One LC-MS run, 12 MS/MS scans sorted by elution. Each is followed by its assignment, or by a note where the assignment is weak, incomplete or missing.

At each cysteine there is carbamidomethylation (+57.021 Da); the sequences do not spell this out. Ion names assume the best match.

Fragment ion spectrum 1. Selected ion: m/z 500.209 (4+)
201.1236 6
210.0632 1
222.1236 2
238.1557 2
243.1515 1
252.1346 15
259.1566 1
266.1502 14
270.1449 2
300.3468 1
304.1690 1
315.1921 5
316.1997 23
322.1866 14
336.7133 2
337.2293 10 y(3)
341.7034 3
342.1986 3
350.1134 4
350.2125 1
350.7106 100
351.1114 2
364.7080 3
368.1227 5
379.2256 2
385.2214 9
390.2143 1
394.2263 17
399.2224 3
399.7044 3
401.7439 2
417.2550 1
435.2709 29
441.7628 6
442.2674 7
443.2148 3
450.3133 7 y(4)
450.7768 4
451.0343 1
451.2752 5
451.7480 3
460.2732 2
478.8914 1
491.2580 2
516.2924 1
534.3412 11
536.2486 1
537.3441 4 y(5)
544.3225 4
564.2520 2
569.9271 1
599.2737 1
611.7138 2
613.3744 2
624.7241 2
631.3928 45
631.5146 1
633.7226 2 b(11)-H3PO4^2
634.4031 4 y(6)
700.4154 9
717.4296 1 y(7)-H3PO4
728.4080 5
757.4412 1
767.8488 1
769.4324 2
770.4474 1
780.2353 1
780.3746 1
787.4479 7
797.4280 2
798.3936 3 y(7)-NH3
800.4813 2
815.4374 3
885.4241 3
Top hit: SSDDCHDHQTT(ph)PSLGVR(+6) [0.45]; else SSDDCHDHQT(ph)TPSLGVR(+6) [0.10]; else other [0.45]

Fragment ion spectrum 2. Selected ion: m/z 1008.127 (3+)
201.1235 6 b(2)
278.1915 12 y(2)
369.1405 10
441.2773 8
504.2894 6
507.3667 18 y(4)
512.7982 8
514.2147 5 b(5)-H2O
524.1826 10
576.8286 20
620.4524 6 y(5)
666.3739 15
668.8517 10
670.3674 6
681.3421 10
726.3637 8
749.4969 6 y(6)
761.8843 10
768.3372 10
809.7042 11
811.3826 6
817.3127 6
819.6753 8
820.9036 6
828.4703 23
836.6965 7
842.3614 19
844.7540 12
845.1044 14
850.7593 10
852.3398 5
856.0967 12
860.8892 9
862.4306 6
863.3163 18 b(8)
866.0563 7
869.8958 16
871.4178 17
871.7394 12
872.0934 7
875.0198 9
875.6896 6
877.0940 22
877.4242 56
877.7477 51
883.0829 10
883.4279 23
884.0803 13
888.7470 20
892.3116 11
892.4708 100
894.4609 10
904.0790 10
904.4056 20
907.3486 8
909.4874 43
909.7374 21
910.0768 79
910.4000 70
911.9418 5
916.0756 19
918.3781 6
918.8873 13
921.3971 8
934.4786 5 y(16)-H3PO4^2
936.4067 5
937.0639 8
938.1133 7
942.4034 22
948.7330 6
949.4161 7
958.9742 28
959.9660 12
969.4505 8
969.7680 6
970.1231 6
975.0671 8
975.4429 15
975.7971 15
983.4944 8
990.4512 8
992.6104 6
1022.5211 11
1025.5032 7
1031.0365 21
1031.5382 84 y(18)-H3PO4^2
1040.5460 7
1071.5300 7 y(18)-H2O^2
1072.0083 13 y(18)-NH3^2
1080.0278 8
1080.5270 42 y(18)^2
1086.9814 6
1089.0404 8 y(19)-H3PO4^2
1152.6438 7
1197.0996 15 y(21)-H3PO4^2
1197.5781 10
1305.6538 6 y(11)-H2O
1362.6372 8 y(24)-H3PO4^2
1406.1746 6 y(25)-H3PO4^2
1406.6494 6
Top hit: ISDSESEDPPR(+6)NQAS(ph)DSENEELPK(+4)PR(+6) [0.50]; else ISDSESEDPPR(+6)NQASDS(ph)ENEELPK(+4)PR(+6) [0.40]

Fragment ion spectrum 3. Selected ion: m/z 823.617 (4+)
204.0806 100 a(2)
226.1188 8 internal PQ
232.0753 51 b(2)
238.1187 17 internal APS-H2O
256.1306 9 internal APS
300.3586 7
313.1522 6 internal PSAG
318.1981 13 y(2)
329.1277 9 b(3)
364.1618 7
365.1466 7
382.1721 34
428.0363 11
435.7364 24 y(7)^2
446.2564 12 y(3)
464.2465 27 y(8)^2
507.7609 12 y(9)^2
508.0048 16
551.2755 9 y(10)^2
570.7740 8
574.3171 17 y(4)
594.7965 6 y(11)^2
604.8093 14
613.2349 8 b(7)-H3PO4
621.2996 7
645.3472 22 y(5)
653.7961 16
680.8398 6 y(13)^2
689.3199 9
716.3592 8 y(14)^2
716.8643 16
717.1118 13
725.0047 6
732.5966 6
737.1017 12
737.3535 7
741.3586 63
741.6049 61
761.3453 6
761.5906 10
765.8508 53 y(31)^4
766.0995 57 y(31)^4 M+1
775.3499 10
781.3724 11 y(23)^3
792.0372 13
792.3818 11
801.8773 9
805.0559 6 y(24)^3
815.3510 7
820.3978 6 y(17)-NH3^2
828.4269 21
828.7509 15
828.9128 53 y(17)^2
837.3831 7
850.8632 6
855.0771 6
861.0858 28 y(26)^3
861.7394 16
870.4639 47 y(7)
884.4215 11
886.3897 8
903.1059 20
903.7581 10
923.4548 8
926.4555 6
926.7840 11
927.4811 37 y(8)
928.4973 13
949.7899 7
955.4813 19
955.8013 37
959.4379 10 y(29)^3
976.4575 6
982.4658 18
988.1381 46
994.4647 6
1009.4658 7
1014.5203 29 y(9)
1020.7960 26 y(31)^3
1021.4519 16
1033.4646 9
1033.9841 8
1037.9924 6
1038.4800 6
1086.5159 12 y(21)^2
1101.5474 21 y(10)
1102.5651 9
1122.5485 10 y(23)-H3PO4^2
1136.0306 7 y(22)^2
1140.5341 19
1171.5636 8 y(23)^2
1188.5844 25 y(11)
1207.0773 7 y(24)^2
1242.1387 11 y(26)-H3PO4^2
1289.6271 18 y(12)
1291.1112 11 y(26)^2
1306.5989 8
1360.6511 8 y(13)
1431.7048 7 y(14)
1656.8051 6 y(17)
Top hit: CAPSAGS(ph)PAAAVGR(+6)ES(ph)PGAAATSSSGPQAQQHR(+6) [0.75]; else CAPS(ph)AGSPAAAVGR(+6)ES(ph)PGAAATSSSGPQAQQHR(+6) [0.25]

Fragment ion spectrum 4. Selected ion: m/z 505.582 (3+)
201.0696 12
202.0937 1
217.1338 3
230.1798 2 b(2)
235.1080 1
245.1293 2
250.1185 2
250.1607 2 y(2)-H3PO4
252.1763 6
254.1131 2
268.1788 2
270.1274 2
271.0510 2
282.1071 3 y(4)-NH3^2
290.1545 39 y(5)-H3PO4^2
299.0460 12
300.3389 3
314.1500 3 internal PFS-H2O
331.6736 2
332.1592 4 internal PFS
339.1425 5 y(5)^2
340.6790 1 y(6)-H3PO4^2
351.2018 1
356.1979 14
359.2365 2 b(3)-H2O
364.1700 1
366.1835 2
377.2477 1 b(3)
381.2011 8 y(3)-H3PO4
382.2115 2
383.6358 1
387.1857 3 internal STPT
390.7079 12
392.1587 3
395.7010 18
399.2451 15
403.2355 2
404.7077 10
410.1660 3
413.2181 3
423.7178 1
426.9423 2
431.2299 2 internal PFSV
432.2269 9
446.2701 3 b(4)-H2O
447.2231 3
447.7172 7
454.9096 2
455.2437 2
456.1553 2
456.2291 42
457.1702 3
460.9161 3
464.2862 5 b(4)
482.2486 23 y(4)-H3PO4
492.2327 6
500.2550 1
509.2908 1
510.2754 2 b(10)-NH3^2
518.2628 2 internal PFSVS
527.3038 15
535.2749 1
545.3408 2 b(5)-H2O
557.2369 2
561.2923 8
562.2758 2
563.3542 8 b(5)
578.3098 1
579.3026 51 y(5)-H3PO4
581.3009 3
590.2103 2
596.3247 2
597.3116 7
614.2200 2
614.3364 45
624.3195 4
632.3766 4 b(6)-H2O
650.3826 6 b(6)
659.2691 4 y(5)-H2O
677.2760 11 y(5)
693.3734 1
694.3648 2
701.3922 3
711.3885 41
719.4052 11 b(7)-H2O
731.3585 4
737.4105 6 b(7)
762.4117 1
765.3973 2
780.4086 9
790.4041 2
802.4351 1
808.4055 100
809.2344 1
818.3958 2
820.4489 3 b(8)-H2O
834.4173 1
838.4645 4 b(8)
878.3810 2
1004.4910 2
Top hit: K(+4)PFSVSSTPTMS(ph)R(+6) [0.95]
Explained intensity: 31%

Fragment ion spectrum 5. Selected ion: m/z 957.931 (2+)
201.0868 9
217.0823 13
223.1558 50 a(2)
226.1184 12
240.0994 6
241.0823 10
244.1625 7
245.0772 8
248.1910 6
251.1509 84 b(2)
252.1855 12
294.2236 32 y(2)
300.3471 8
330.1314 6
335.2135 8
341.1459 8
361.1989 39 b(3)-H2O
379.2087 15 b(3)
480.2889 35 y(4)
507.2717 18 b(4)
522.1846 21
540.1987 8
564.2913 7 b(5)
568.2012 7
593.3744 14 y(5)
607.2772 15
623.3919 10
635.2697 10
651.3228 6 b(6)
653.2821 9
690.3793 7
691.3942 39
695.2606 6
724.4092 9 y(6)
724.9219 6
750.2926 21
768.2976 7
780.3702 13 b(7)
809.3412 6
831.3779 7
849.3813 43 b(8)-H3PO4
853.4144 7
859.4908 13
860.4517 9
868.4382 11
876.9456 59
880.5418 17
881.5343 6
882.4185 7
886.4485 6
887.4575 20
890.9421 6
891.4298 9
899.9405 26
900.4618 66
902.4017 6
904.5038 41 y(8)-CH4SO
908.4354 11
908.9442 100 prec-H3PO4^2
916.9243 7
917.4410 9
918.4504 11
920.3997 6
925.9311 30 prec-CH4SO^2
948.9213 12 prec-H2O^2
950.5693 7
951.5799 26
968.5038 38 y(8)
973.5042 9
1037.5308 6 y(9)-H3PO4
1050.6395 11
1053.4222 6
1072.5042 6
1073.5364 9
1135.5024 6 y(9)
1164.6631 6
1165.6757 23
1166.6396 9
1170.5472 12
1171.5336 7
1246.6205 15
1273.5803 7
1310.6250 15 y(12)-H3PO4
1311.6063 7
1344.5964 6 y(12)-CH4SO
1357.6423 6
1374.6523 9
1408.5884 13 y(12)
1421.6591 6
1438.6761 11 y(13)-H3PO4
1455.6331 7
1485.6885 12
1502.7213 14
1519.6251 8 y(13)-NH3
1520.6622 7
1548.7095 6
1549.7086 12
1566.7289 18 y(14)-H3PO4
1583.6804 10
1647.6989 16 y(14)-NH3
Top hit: HLQQGSES(ph)PM(ox)MIGELR(+6) [0.80]; else HLQQGSES(ph)PMM(ox)IGELR(+6) [0.20]

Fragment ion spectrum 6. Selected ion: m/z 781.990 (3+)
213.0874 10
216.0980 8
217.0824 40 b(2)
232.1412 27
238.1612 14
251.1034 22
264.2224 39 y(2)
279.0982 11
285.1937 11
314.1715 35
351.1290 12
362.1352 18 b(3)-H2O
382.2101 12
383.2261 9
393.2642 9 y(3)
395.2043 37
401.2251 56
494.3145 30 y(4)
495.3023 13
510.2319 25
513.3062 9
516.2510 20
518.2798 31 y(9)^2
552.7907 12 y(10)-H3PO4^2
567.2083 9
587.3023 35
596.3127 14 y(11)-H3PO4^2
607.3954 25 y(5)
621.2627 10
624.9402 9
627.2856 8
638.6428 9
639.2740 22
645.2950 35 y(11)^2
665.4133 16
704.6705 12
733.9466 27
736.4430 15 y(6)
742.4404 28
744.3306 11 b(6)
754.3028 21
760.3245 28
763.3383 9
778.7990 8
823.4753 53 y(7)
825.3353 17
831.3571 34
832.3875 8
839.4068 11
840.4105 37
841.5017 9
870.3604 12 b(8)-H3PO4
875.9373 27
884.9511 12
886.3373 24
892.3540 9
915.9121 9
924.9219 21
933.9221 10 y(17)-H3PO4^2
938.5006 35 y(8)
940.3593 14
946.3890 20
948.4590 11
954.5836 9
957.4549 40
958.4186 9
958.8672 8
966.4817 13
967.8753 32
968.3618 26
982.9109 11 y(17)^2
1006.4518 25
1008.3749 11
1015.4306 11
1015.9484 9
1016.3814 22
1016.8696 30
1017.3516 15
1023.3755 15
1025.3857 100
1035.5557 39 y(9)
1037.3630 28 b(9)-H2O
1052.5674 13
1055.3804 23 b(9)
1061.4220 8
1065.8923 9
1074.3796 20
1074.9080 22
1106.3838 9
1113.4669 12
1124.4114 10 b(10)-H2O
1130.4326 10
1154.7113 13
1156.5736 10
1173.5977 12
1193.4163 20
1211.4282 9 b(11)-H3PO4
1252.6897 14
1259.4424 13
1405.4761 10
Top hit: DTYSDR(+6)S(ph)GSSS(ph)PDSEITELK(+4) [0.70]; else DTYSDR(+6)SGS(ph)SS(ph)PDSEITELK(+4) [0.15]; else other [0.15]

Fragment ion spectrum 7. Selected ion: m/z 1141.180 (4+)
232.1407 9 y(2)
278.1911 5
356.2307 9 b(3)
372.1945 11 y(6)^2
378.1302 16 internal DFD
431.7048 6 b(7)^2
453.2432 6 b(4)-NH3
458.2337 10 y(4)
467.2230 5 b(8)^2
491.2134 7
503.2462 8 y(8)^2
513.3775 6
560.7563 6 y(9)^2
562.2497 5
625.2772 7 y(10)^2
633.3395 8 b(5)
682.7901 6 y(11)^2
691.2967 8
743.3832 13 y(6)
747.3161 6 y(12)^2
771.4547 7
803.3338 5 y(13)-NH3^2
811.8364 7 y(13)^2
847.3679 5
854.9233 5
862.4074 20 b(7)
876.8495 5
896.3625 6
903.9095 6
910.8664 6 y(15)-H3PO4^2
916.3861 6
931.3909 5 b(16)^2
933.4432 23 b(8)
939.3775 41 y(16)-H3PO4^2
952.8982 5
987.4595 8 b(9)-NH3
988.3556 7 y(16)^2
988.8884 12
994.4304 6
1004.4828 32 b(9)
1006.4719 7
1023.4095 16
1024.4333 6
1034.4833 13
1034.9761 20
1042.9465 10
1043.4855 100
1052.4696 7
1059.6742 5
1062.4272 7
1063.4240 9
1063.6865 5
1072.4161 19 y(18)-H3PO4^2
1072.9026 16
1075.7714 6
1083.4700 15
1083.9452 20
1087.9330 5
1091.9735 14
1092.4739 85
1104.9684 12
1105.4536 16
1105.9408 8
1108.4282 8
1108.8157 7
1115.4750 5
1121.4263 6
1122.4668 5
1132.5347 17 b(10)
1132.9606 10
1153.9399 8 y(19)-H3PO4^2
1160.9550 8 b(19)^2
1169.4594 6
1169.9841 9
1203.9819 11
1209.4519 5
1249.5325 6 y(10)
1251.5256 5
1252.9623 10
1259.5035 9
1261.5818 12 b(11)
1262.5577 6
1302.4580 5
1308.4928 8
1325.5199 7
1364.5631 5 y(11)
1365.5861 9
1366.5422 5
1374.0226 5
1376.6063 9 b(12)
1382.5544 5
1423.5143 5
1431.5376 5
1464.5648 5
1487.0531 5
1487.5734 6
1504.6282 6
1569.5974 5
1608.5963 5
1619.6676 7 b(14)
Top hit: KQVNYNDAAQEDQDNQS(ph)EYS(ph)VGS(ph)EEEDEDFDERPEGR [0.80]; else other [0.20]

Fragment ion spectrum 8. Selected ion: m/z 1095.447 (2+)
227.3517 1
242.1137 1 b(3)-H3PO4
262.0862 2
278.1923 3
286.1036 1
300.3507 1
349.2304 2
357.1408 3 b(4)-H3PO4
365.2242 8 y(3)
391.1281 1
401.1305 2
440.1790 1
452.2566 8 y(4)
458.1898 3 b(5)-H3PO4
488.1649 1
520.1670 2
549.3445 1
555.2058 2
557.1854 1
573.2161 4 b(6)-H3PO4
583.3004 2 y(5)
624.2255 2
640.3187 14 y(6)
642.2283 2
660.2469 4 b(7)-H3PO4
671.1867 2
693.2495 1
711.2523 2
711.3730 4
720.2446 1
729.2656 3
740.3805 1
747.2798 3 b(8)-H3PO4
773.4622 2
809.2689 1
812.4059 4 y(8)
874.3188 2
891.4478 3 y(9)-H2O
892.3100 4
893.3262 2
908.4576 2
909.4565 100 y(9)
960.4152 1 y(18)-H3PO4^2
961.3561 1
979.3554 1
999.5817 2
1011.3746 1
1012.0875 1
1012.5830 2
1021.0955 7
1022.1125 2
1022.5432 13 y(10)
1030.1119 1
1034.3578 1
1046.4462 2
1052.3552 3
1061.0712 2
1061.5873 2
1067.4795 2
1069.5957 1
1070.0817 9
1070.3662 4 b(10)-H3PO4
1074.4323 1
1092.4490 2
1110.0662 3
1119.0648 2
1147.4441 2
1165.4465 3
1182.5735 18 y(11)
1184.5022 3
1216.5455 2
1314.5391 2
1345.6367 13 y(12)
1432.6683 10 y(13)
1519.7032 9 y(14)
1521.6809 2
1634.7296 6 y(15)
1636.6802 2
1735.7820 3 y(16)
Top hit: TAS(ph)DTDSSYCIPTAGMSPSR(+6) [0.85]; else T(ph)ASDTDSSYCIPTAGMSPSR(+6) [0.10]
Explained intensity: 67%

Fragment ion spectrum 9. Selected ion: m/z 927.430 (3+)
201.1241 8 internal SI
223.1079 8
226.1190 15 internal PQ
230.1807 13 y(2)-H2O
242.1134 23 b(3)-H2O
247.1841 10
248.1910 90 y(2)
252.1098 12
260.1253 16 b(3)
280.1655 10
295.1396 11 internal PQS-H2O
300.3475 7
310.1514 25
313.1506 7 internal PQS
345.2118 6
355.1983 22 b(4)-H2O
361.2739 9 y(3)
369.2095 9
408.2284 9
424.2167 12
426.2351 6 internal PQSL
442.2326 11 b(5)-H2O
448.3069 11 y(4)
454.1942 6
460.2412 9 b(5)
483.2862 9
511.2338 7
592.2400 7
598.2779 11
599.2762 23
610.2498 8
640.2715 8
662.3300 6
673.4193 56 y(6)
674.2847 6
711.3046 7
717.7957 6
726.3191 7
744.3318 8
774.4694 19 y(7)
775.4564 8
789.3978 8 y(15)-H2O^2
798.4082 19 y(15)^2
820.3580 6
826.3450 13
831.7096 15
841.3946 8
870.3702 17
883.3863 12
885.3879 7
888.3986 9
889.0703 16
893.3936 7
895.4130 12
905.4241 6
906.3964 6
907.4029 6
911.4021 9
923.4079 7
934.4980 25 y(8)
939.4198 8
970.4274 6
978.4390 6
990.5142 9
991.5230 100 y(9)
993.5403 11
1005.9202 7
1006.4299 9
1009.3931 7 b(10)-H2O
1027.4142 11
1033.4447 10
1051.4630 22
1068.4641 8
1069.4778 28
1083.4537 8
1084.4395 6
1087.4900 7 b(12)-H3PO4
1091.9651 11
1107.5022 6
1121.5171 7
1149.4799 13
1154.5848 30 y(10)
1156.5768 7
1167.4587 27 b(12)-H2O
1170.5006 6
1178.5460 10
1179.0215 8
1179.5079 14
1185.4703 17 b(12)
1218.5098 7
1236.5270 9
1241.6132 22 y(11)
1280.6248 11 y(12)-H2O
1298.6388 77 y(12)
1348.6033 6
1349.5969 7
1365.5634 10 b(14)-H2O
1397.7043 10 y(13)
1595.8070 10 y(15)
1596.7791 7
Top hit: TASISSS(ph)PSEGTPTVGSYGCTPQSLPK(+4) [0.75]; else TASISS(ph)SPSEGTPTVGSYGCTPQSLPK(+4) [0.10]; else TASISSSPS(ph)EGTPTVGSYGCTPQSLPK(+4) [0.05]

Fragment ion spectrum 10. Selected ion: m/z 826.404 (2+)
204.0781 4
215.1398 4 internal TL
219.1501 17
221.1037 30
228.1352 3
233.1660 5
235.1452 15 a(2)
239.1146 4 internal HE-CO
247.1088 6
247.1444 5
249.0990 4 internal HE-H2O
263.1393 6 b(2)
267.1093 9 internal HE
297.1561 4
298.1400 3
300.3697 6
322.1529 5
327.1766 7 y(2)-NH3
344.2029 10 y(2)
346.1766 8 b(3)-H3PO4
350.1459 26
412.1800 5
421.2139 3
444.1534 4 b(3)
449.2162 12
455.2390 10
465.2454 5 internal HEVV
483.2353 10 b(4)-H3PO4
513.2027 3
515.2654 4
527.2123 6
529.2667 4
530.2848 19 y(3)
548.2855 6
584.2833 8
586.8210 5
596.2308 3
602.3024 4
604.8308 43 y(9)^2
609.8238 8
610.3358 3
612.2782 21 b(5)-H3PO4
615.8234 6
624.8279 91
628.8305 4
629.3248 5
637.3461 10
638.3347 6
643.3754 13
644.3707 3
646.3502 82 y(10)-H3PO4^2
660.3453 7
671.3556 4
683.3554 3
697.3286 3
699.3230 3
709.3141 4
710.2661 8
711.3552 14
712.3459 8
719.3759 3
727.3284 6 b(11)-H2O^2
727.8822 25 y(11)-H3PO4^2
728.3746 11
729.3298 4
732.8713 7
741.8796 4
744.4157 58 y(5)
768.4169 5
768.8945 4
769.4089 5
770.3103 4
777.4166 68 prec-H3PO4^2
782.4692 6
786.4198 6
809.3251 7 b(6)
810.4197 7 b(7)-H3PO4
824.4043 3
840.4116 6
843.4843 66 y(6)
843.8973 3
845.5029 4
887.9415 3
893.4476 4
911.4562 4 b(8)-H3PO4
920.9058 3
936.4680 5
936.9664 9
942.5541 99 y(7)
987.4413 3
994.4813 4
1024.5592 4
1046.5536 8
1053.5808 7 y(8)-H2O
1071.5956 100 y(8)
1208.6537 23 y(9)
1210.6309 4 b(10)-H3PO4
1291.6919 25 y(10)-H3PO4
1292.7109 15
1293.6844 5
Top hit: VYT(ph)HEVVTLWYR(+6) [0.99]
Explained intensity: 59%

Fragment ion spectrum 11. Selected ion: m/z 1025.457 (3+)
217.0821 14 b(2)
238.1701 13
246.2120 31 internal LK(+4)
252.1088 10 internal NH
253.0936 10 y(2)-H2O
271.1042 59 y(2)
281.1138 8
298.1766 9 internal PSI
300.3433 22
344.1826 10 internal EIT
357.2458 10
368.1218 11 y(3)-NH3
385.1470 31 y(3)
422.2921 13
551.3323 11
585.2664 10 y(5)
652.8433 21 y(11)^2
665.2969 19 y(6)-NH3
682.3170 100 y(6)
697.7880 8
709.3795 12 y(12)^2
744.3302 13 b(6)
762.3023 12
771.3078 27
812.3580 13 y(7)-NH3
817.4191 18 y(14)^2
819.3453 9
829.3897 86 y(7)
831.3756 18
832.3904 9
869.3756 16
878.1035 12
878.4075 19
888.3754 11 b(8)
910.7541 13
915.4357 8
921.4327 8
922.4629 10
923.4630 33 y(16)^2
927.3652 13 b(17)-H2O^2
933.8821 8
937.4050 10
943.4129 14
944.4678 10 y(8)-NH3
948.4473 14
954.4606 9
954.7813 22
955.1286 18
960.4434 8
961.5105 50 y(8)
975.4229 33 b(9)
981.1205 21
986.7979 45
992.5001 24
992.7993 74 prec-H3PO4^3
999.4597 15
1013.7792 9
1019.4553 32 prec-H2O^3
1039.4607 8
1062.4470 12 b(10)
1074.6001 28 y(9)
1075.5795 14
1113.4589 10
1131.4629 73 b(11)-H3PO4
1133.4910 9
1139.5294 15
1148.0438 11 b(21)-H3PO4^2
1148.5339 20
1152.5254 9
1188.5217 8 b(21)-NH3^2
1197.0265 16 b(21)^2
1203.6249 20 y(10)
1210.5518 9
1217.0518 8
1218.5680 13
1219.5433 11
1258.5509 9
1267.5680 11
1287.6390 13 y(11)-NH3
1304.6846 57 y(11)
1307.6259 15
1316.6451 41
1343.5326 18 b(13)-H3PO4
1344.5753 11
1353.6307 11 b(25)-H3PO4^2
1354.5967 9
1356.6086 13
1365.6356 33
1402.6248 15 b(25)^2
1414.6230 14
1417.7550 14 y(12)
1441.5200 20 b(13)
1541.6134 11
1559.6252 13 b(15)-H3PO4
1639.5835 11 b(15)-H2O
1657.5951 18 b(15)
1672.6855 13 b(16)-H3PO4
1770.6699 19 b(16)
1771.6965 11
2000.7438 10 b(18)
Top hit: DTYSDR(+6)SGSSS(ph)PDSEITELK(+4)FPSINHD [0.95]
Explained intensity: 60%

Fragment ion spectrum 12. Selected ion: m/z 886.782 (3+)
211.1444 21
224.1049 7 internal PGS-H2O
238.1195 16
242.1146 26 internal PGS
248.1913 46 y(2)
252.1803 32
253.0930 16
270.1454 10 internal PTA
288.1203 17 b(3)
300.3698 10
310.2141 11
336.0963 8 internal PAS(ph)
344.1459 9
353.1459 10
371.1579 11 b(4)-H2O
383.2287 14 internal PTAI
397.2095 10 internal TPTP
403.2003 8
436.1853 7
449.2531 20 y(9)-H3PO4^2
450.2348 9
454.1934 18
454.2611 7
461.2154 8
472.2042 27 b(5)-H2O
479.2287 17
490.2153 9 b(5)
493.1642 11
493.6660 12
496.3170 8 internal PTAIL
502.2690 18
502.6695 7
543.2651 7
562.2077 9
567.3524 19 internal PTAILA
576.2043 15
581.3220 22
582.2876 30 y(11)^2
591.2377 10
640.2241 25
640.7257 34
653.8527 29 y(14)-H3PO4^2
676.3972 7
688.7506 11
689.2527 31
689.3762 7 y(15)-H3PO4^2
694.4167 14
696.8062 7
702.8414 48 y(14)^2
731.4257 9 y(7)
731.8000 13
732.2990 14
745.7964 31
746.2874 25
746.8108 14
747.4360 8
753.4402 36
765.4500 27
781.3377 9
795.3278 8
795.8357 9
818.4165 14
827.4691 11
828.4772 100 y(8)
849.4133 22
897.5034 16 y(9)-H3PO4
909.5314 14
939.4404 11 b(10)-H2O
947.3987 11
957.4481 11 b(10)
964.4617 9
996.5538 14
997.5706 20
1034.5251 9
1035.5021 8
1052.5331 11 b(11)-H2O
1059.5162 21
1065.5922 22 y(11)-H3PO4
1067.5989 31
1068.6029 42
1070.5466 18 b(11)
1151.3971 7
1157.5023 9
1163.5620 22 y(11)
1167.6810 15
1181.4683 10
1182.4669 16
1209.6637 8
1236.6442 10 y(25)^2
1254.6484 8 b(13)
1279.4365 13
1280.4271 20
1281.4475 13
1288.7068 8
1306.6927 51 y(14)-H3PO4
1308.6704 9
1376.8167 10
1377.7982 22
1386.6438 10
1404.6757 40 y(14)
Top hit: ADTTTPTPTAILAPGSPAS(ph)PPGSLEPK(+4) [0.99]
Explained intensity: 40%

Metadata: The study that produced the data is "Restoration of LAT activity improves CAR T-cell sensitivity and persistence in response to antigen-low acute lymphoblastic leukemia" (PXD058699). In terms of species, the sample is from Homo sapiens. The study asks why CD22BBz CAR T-cells respond poorly to antigen-low leukemia, using SILAC phosphoproteomics. CD22BBz CAR Jurkat cells were co-incubated for 15 minutes with NALM6 cells expressing wild-type or low CD22. Heavy and light CAR-Jurkat cells were mixed per replicate, with label-flip in two of four replicates. Enzymatic digestion was performed using trypsin. MS/MS on Q Exactive HF-X, fragmentation by HCD.